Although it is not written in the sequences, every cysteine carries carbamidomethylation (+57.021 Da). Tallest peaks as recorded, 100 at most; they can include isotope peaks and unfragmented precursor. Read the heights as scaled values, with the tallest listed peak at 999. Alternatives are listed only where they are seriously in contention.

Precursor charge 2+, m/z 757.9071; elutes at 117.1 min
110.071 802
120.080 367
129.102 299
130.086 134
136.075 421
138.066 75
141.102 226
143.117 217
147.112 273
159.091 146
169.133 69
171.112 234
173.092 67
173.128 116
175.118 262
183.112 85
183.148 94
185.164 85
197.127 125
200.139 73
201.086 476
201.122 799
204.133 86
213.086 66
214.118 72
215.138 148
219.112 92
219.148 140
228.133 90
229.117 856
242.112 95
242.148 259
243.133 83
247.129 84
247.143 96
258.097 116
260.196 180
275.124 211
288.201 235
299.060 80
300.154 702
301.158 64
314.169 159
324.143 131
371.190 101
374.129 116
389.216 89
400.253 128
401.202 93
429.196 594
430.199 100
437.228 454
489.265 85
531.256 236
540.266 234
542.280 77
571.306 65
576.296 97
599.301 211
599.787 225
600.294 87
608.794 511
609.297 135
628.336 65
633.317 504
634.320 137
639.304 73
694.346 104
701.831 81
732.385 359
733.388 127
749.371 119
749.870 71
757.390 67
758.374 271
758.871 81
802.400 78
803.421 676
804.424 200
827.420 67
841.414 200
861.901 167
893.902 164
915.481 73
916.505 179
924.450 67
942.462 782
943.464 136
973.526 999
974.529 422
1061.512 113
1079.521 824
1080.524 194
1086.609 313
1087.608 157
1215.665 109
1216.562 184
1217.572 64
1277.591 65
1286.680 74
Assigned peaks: 973.526 = y10; 229.117 = b2; 201.122 = a2; 300.154 = b3; 803.421 = y8; 429.196 = b4; 633.317 = y6; 974.529 = y10 13C; 732.385 = y7; 1086.609 = y11; 129.102 = y1-H2O; 147.112 = y1; 242.148 = internal GIA; 599.301 = b6; 804.424 = y8 13C; 260.196 = y2; 916.505 = y9; 314.169 = internal LAE; 1087.608 = y11 13C; 634.320 = y6 13C; 130.086 = y1-NH3; 733.388 = y7 13C; 374.129 = internal GSND; 371.190 = internal AEIG; 430.199 = b4 13C; 576.296 = y5; 401.202 = a4; 228.133 = internal AVG; 489.265 = y4; 542.280 = b5; 1286.680 = y13; 571.306 = a6; 301.158 = b3 13C
Shortlist:
  DLAEIGIAVGSNDIK (0.99)
PTMs: none
Precursor error: +0.6 ppm
Bonds covered: 12 of 14
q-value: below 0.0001
Source protein: Kinesin heavy chain (KIF5B, A0A671YIP5)
Taxon: Sparus aurata

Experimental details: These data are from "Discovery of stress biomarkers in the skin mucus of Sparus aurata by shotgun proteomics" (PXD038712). The sample under study is from Sparus aurata. The sample: material: skin mucus; treatment: hypoxia. Protease for the digest: trypsin. The instrument in this experiment was Q Exactive.